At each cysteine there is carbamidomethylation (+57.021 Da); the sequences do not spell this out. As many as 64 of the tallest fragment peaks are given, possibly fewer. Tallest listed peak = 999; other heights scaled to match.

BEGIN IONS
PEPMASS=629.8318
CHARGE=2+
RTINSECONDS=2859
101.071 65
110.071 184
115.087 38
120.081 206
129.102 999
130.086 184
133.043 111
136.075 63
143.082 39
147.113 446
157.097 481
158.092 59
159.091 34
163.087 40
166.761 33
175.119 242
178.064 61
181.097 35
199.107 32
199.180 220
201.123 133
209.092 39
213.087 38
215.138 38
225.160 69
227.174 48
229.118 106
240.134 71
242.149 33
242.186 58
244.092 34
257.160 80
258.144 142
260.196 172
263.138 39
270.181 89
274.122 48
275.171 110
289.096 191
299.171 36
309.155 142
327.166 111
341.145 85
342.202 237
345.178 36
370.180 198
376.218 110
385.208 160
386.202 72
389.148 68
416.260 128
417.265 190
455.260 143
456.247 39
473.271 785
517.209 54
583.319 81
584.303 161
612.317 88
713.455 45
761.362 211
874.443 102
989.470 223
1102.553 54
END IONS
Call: (carb)-LIDLCQPTQK
Estimated probability: 99%
PTMs: carbamylation on the N-terminus | Chemical formula: C53H91N15O18S | Calculated mass: 1257.6387 Da | Error: +8.2 ppm | Backbone bonds with an ion: 8 of 9 | Protein's organism: Homo sapiens | Observed mass: 1257.649 Da
Peaks accounted for:
immonium Q 101.071
a1 129.102
y1-NH3 130.086
immonium C(cam) 133.043
y1 147.113
b1 157.097
int PT-H2O 181.097
int PT 199.107
int ID-CO 201.123
int ID 229.118
a2 242.186
y2-H2O 257.160
y2-NH3 258.144
b2 270.181
int LC 274.122
y2 275.171
int CQ 289.096
int QPT-H2O 309.155
int QPT 327.166
int IDL 342.202
y3 376.218
b3 385.208
int DLC 389.148
y4-H2O 455.260
y4-NH3 456.247
y4 473.271
int DLCQ 517.209
y5-H2O 583.319
y5-NH3 584.303
y6 761.362
y7 874.443
y8 989.470
y9 1102.553

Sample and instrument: Species: Homo sapiens. The sample: clinical group: histologically normal; time: adult; material: CD4+ T cells; extract: basic reversed-phase peptide fractionation; method: basic reversed-phase fractionation, LTQ Orbitrap Velos; fraction: 12. Peptides were generated by digestion with trypsin. Fragmentation | HCD.